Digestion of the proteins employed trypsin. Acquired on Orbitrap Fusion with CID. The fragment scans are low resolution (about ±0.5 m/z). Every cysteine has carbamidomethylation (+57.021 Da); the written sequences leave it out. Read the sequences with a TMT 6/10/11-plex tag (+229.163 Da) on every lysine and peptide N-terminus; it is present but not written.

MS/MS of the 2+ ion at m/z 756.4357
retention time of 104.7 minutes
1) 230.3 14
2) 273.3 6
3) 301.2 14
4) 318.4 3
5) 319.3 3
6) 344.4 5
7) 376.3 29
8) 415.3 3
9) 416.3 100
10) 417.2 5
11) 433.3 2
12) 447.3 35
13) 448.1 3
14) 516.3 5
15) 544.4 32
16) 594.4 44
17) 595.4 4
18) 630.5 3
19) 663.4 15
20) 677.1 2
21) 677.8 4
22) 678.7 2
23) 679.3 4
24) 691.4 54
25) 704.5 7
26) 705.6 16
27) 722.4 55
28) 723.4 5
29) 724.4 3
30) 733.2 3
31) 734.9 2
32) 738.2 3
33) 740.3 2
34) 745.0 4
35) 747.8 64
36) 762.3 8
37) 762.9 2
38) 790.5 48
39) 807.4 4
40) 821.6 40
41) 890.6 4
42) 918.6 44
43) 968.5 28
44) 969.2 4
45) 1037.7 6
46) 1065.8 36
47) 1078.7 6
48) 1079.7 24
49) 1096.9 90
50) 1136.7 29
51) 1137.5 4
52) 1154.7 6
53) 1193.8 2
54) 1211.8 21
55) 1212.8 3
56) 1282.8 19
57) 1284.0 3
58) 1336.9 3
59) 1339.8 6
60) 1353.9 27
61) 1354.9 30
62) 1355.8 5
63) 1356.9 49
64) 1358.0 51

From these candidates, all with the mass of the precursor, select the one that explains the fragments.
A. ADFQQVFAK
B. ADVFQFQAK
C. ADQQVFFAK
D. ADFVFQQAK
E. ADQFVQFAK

Option E. The b and y ions that match come to 12 for A, 10 for B, 12 for C, 8 for D and 16 for E.

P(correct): 0.99
Fragment matches:
273.3 a1
301.2 b1
376.3 y1
416.3 b2
417.2 b2 iso1
447.3 y2
516.3 a3
544.4 b3
594.4 y3
595.4 y3 iso1
663.4 a4
691.4 b4
704.5 y4-H2O
705.6 y4-NH3
722.4 y4
723.4 y4 iso1
747.8 p-H2O 2+
790.5 b5
821.6 y5
890.6 a6
918.6 b6
968.5 y6
1037.7 a7
1065.8 b7
1078.7 y7-H2O
1079.7 y7-NH3
1096.9 y7
1136.7 b8
1193.8 y8-H2O
1211.8 y8
1212.8 y8 iso1